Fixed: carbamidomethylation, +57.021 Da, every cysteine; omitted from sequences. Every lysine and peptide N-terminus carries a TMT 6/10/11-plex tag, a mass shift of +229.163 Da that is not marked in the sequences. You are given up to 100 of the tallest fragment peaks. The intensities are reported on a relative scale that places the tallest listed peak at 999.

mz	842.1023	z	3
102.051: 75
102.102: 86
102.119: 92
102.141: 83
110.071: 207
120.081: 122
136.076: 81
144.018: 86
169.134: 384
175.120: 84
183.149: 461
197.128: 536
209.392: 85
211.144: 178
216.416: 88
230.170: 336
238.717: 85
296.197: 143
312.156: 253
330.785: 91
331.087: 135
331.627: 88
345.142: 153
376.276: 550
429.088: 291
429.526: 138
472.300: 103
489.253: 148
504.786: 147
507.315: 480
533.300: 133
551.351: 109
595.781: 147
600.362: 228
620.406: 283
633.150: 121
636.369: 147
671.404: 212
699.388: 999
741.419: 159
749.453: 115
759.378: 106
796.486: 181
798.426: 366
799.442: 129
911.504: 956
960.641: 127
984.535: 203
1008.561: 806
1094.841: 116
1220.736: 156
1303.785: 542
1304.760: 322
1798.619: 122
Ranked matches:
1) DSGPLPSTVSEAEFEEIMK: fairly high, 90%
Modifications: only the fixed ones | Molecular formula: C105[13C]8H180N22[15N]2O38S | Error: +1.2 ppm | Backbone bonds with an ion: 7 of 18 | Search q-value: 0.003 | Measured neutral mass: 2523.285 Da
Fragment matches:
- y1+, 376.276
- y2+, 507.315
- y3+, 620.406
- y4+, 749.453
- b3+, 489.253
- b5+, 699.388
- b8+, 984.535
- Imm-F, 120.081
- cleaved tag, 230.170

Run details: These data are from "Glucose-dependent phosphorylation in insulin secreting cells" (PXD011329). Species of origin: Rattus norvegicus. RIPA lysis, TCEP reduction, iodoacetamide alkylation, methanol/chloroform precipitation, trypsin/LysC digestion, TMT10plex labelling and pooling, TiO2 phosphopeptide enrichment; nano RP-LC MS/MS on an LTQ Orbitrap Elite with C18 PepMap columns. Sample details: strain: INS-1E; material: cell lysate; medium: Krebs-Ringer bicarbonate HEPES buffer; multiplexed conditions: high glucose 16.7 mM and low glucose 2.5 mM at 5, 30 and 60 min. The digest was prepared with trypsin. Instrument: LTQ Orbitrap Elite.